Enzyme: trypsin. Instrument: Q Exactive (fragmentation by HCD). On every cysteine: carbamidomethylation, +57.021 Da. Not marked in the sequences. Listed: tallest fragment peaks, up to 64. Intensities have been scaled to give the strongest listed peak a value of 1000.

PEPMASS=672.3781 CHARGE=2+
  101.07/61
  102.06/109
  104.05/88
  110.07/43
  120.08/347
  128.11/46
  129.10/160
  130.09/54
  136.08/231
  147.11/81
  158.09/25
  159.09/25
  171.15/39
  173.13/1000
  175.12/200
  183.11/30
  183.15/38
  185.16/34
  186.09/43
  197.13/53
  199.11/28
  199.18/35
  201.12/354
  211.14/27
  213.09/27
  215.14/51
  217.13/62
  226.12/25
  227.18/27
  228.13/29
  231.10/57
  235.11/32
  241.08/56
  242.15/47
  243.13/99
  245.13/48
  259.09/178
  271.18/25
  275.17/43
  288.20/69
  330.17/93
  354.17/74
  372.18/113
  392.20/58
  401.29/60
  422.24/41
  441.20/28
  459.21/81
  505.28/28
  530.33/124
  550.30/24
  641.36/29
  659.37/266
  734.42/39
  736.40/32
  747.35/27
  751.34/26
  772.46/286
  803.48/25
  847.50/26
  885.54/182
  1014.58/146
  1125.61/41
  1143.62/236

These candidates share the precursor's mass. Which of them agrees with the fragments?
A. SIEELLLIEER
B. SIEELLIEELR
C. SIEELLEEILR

Candidate C. b and y ions with a match: 9 for A, 10 for B and 12 for C.

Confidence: 90%
Peaks accounted for: y1 175.12 | y2 288.20 | y3 401.29 | y4 530.33 | y5 659.37 | y6 772.46 | y7 885.54 | y8 1014.58 | y9 1143.62 | b2 201.12 | b3 330.17 | b4 459.21 | y1-NH3 158.09 | y2-NH3 271.18 | y5-H2O 641.36 | y9-H2O 1125.61 | b2-H2O 183.11 | b4-H2O 441.20 | a2 173.13 | int LL-CO 199.18 | int IE-CO 215.14 | int LL 227.18 | int EE-CO 231.10 | int EE-H2O 241.08 | int IE 243.13 | int EE 259.09 | int IEE-H2O 354.17 | int IEE 372.18 | immonium E 102.06